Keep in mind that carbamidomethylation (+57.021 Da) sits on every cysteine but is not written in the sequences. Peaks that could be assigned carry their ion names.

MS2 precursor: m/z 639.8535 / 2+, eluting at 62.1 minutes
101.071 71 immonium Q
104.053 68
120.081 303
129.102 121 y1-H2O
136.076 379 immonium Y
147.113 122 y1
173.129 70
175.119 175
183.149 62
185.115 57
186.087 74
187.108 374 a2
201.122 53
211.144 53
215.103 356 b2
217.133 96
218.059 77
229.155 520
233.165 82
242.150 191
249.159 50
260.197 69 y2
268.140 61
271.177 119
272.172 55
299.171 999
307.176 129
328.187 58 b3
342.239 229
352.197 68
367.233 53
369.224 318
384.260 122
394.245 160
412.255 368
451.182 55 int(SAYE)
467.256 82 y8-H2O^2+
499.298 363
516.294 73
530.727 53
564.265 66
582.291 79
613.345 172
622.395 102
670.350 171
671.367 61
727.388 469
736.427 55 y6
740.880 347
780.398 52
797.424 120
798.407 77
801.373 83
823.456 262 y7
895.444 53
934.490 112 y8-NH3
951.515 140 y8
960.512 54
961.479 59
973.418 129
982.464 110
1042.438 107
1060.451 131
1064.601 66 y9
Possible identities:
#1 DVIQSAYEIIK: 99%
PTMs: none; Elemental formula: C58H95N13O19; Mass error: +4.5 ppm; Matched intensity: 24%; Species: Psylliodes chrysocephalus; Order taken from the database: D1-V2, A6-I9

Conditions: The origin of the sample is Psylliodes chrysocephalus. Conditions of this sample: material: whole body, adult females (pool of 4). The digest was prepared with trypsin. Mass spectrometer Q Exactive, fragmentation HCD.